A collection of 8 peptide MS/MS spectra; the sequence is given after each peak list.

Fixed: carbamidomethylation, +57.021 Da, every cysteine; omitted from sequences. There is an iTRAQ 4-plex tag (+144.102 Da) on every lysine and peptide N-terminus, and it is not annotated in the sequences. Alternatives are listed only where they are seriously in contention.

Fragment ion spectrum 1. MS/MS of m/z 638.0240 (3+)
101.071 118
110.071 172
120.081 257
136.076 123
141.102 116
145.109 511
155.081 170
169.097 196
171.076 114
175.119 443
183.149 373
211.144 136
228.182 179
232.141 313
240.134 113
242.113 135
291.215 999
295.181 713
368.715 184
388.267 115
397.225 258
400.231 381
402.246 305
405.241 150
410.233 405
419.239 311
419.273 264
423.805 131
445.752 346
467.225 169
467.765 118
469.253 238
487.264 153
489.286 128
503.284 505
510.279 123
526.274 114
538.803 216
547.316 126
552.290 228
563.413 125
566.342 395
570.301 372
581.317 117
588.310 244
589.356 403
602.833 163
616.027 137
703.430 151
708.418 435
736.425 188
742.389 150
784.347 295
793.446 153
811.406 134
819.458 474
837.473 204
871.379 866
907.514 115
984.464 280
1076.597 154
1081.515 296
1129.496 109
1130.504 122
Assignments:
291.215,y1
419.273,y2
566.342,y3
708.418,y5
907.514,y7
589.356,b3
295.181,b3²⁺
736.425,b4
368.715,b4²⁺
837.473,b5
419.239,b5²⁺
467.765,b6²⁺
503.284,b7²⁺
1076.597,b8
538.803,b8²⁺
602.833,b9²⁺
402.246,y2-NH3
819.458,b5-H2O
410.233,b5-H2O²⁺
141.102,PA-CO internal
169.097,PA internal
240.134,PAA internal
101.071,immonium Q
120.081,immonium F
145.109,tag ion
Candidate sequences:
* GKDFTPAAQAAFQK, probability 0.99
PTMs: only the fixed ones | Cleavages seen: 10 of 13

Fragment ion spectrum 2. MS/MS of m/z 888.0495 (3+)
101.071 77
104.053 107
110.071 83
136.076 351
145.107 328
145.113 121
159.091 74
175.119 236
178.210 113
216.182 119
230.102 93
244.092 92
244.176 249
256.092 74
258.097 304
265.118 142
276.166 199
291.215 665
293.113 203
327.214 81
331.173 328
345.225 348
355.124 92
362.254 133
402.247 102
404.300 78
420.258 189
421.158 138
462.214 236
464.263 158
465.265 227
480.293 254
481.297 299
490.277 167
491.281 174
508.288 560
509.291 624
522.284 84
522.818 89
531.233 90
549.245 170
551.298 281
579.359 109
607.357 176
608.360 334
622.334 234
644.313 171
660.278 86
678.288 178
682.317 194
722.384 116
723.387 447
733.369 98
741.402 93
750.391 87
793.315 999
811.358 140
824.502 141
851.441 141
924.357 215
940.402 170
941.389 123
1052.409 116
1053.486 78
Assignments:
291.215,y1
420.258,y2
551.298,y3
622.334,y4
750.391,y5
851.441,y6
331.173,b2
462.214,b3
549.245,b4
678.288,b5
793.315,b6
924.357,b7
1052.409,b8
402.247,y2-H2O
733.369,y5-NH3
531.233,b4-H2O
660.278,b5-H2O
101.071,immonium Q
104.053,immonium M
Candidate sequences:
* ADMSEDMQQDAVDCATQAMEK, probability 0.99
PTMs: only the fixed ones | Cleavages seen: 13 of 20

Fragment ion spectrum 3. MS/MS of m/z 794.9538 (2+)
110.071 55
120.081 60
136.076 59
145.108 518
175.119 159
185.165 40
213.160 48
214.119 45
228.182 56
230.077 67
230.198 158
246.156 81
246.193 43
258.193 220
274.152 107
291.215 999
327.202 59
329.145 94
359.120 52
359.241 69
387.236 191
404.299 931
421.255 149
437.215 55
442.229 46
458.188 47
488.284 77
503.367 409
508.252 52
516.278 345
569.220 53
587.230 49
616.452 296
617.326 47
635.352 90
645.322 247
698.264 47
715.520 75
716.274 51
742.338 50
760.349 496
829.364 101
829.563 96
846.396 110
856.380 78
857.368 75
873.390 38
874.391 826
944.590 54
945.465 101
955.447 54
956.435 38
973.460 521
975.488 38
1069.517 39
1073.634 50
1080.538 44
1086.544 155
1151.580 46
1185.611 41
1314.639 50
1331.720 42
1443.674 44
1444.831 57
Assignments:
291.215,y1
404.299,y2
503.367,y3
616.452,y4
715.520,y5
829.563,y6
944.590,y7
1073.634,y8
1331.720,y10
258.193,b1
387.236,b2
516.278,b3
645.322,b4
760.349,b5
874.391,b6
973.460,b7
1086.544,b8
1185.611,b9
742.338,b5-H2O
856.380,b6-H2O
857.368,b6-NH3
955.447,b7-H2O
956.435,b7-NH3
1069.517,b8-NH3
230.198,a1
359.241,a2
488.284,a3
617.326,a4
846.396,a6
945.465,a7
185.165,VL-CO internal
213.160,VL internal
214.119,NV internal
230.077,DN internal
327.202,NVL internal
329.145,DNV internal
359.120,EDN internal
442.229,DNVL internal
458.188,EDNV internal
145.108,tag ion
Candidate sequences:
* LEEEDNVLVLK, probability 0.99
PTMs: only the fixed ones | Cleavages seen: 10 of 10

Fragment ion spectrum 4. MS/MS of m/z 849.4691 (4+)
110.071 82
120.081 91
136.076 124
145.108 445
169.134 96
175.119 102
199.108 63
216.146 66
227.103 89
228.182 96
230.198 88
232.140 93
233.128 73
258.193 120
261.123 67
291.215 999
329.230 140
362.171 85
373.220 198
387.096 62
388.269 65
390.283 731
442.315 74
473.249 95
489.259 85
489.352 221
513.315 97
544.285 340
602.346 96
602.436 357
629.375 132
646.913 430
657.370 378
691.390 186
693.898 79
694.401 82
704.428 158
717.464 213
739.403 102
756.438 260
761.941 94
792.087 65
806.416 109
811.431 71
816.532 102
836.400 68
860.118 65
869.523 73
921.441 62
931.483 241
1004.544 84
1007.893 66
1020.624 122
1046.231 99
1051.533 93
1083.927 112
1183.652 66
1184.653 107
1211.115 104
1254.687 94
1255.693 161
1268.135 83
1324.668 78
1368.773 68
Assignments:
291.215,y1
390.283,y2
489.352,y3
602.436,y4
717.464,y5
816.532,y6
1020.624,y8
646.913,y9²⁺
704.428,y10²⁺
761.941,y11²⁺
1004.544,y16²⁺
1007.893,y25³⁺
1046.231,y26³⁺
258.193,b1
373.220,b2
544.285,b4
657.370,b5
756.438,b6
869.523,b7
513.315,b8²⁺
693.898,b11²⁺
1051.533,b18²⁺
792.087,b19³⁺
860.118,b21³⁺
931.483,b23³⁺
1368.773,b11-H2O
230.198,a1
629.375,a5
199.108,TP internal
233.128,PY-CO internal
261.123,PY internal
362.171,PYT internal
120.081,immonium F
136.076,immonium Y
145.108,tag ion
694.401,b11²⁺+i
Candidate sequences:
* IDGNLVIRPYTPVSSDDDKGFVDLVVK as its M+1 isotope, probability 0.99
PTMs: only the fixed ones | Cleavages seen: 18 of 26

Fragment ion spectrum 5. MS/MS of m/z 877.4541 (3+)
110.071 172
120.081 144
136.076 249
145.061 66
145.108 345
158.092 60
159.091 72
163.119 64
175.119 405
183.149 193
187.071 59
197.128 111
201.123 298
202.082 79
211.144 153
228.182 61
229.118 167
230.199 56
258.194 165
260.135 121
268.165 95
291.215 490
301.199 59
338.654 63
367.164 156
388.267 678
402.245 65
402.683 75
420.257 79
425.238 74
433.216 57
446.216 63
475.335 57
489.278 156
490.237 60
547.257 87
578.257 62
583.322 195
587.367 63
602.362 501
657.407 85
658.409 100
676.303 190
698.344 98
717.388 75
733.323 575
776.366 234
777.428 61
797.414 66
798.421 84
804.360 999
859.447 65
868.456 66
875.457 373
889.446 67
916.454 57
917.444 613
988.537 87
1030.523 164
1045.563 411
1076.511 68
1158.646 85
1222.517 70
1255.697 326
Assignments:
175.119,y1
489.278,y5
602.362,y6
717.388,y7
875.457,y9
988.537,y10
1045.563,y11
1158.646,y12
1255.697,y13
433.216,b4
490.237,b5
547.257,b6
676.303,b7
733.323,b8
804.360,b9
917.444,b10
1030.523,b11
158.092,y1-NH3
776.366,a9
889.446,a10
145.061,GS internal
183.149,PL-CO internal
187.071,GE internal
201.123,SI internal
202.082,SGG internal
211.144,PL internal
229.118,DI internal
268.165,PLG internal
145.108,tag ion
Candidate sequences:
* GGSSGGEGALIGSGGSPLGLGTDIGGSIR, probability 0.99
PTMs: only the fixed ones | Cleavages seen: 17 of 28

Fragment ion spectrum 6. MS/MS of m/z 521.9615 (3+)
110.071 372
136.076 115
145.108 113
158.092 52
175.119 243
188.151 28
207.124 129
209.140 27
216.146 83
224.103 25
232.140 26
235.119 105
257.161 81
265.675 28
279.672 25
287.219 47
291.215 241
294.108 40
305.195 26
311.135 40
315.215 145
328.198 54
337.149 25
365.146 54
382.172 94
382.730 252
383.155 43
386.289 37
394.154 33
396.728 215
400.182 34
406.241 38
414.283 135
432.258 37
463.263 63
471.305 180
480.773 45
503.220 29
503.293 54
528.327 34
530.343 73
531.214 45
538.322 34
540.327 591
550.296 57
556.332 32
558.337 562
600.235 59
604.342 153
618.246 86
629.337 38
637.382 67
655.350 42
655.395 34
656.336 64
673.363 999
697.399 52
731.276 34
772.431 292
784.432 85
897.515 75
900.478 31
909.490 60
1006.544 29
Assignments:
175.119,y1
432.258,y4
503.293,y5
604.342,y6
673.363,y7
772.431,y8
909.490,y9
1006.544,y10
216.146,b1
315.215,b2
414.283,b3
471.305,b4
558.337,b5
655.395,b6
396.728,b7²⁺
480.773,b9²⁺
158.092,y1-NH3
257.161,y2-NH3
328.198,y3-NH3
655.350,y7-H2O
656.336,y7-NH3
540.327,b5-H2O
637.382,b6-H2O
188.151,a1
287.219,a2
386.289,a3
530.343,a5
207.124,PH-CO internal
235.119,PH internal
110.071,immonium H
145.108,tag ion
Candidate sequences:
* AVVGSPHVS[Dehydrated]TASAVR, probability 0.90
PTMs: dehydration on S9 | Cleavages seen: 12 of 14

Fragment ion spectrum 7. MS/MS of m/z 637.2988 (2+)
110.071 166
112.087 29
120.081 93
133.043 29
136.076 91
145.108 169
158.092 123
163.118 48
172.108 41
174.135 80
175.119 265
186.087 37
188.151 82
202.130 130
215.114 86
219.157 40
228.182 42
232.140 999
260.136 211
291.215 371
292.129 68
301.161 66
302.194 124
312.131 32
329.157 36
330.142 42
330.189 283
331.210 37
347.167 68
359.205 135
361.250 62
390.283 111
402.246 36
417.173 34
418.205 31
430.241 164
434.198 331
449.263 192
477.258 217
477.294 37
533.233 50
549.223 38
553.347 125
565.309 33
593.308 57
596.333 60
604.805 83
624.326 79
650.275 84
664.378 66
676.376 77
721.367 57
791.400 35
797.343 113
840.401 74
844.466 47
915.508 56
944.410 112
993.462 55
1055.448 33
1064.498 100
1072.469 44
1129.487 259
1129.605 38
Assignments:
175.119,y1
232.140,y2
347.167,y3
434.198,y4
549.223,y5
650.275,y6
797.343,y7
944.410,y8
1072.469,y9
202.130,b1
330.189,b2
477.258,b3
624.326,b4
840.401,b6
158.092,y1-NH3
215.114,y2-NH3
329.157,y3-H2O
330.142,y3-NH3
417.173,y4-NH3
1055.448,y9-NH3
174.135,a1
302.194,a2
449.263,a3
596.333,a4
112.087,immonium R-NH3
120.081,immonium F
145.108,tag ion
Candidate sequences:
* GQFFTDSN[Deamidated]GR, probability 0.99
PTMs: deamidation on N8 | Cleavages seen: 9 of 9

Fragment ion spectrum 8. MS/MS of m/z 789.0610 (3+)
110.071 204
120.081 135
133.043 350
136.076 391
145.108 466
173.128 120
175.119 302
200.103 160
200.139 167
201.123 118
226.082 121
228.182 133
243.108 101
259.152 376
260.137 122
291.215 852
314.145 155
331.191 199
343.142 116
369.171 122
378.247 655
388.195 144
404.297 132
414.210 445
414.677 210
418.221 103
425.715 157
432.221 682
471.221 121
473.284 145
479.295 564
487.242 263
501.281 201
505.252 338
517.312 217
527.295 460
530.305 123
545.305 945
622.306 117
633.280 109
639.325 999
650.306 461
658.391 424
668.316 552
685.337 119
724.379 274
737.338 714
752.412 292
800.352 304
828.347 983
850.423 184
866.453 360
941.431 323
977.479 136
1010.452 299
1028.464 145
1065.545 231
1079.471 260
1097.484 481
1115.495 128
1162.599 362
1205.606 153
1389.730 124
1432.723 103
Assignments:
291.215,y1
378.247,y2
479.295,y3
639.325,y4
752.412,y5
866.453,y6
1065.545,y8
331.191,b1
418.221,b2
505.252,b3
668.316,b4
828.347,b5
941.431,b6
1028.464,b7
1115.495,b8
977.479,y7-NH3
487.242,b3-H2O
650.306,b4-H2O
1010.452,b7-H2O
1097.484,b8-H2O
800.352,a5
173.128,LS-CO internal
200.103,AQ internal
201.123,LS internal
243.108,QN internal
314.145,AQN internal
133.043,immonium C(cam)
136.076,immonium Y
145.108,tag ion
Candidate sequences:
* WSSYCLSSLAAQNICTSK as its M+1 isotope, probability 0.99
PTMs: only the fixed ones | Cleavages seen: 15 of 17

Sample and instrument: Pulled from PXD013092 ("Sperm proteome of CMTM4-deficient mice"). This sample is of Mus musculus origin. The sample: material: sperm; itraq mix: Cmtm4 knockout and wild type. The sample was digested using trypsin. Instrument | Q Exactive.